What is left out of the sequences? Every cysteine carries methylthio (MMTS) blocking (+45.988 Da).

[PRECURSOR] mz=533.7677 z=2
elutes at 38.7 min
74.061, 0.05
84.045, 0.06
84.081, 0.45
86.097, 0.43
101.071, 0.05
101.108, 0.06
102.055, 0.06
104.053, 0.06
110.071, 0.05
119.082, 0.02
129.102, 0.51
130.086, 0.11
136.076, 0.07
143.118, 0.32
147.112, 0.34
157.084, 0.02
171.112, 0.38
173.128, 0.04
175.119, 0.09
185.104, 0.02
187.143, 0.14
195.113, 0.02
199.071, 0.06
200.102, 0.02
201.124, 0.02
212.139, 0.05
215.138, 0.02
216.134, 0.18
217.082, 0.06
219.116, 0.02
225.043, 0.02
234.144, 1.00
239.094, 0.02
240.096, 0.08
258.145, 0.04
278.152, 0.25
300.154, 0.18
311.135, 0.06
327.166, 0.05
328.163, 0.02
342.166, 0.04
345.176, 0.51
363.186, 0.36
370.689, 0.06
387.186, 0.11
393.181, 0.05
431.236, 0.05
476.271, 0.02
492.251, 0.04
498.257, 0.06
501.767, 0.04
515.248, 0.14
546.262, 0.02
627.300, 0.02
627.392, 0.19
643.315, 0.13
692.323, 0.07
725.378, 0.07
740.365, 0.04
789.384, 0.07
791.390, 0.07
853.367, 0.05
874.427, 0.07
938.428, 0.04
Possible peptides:
* KM(+15.99)VAEVDMK, 0.90
Monoisotopic mass: 1065.5199 Da
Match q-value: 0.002
Protein's organism: Saccharomyces cerevisiae
Measured neutral mass: 1065.521 Da
Order not shown by the fragments: A4-E5
Annotated peaks: y1-18 = 129.102; K-17 immonium = 84.081; y1 = 147.112; y2 = 278.152; y1-17 = 130.086; b7 = 789.384; y8-64 = 874.427; y6 = 692.323; b7-64 = 725.378; y7 = 791.390; E immonium = 102.055; E-18 immonium = 84.045; a1 = 101.108; M immonium = 104.053; b2-64 = 212.139; y3 = 393.181; parent-64^2 = 501.767; y8 = 938.428; y4 = 492.251

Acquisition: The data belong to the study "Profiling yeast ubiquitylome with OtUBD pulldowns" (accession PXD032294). The sample comes from Saccharomyces cerevisiae. Experimental condition: material: whole cell lysate, affinity pulldown eluate; medium: YPD; time: mid-exponential phase. Protease for the digest: trypsin. Data acquired on Q Exactive.